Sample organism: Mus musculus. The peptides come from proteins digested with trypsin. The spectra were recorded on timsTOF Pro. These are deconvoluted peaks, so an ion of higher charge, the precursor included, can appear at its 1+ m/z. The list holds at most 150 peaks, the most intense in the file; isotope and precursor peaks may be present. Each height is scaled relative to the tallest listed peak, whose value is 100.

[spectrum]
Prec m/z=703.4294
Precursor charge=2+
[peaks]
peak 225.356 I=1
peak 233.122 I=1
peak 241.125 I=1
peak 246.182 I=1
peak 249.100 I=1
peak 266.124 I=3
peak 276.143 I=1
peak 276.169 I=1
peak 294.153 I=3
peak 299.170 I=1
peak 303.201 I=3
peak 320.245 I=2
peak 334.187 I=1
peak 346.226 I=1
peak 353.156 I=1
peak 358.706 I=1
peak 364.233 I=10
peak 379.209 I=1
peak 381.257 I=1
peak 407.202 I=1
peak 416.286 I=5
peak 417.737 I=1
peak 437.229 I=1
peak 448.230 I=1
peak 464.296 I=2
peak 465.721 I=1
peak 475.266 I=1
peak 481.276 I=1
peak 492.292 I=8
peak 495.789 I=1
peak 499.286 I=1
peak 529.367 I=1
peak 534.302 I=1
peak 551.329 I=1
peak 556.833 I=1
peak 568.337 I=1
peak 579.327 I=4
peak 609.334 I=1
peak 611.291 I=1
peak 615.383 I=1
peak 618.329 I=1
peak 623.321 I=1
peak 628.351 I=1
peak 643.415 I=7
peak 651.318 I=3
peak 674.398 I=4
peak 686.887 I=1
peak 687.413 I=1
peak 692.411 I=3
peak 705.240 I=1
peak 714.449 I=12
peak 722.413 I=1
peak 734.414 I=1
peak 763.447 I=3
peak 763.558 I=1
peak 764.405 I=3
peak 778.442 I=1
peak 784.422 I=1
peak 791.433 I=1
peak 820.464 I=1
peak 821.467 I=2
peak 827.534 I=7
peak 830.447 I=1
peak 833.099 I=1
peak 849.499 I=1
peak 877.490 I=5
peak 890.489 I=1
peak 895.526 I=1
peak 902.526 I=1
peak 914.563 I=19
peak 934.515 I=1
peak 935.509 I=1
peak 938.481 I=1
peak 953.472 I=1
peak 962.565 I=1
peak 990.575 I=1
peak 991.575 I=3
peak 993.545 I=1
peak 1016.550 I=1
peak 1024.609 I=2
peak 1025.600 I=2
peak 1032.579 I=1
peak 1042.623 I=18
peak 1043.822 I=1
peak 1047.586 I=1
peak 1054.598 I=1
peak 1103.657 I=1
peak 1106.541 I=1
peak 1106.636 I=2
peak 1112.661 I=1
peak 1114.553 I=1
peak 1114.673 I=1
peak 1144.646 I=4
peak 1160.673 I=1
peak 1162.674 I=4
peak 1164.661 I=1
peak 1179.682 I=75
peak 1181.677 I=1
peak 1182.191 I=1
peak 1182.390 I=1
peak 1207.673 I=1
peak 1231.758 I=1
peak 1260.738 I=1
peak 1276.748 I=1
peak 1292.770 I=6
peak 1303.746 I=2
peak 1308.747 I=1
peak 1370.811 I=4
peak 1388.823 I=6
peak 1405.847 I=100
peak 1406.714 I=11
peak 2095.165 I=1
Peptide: LIHQSLAGGIIGVK (confidence 99%)
PTMs: none
Chemical formula: C64H112N18O17
Error: -0.7 ppm
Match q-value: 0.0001
From protein: Heterogeneous nuclear ribonucleoprotein K (Hnrnpk, P61979)
Residues: 150-163
Peak identities: 1405.847 p, 1179.682 y12, 914.563 y10, 1042.623 y11, 714.449 y8, 364.233 b3, 492.292 b4, 827.534 y9, 643.415 y7, 1292.770 y13, 877.490 b9, 416.286 y4, 1162.674 y12-NH3, 579.327 b5, 674.398 b6-H2O, 763.447 b7, 692.411 b6, 303.201 y3, 266.124 int(HQ), 1025.600 y11-NH3, 1024.609 y11-H2O, 464.296 a4, 990.575 b10, 346.226 b3-H2O, 495.789 b10++, 1160.673 b12, 246.182 y2, 353.156 int(HQS), 551.329 a5, 529.367 y5, 820.464 b8, 379.209 int(IHQ), 475.266 b4-NH3, 1103.657 b11, 299.170 int(LAGG)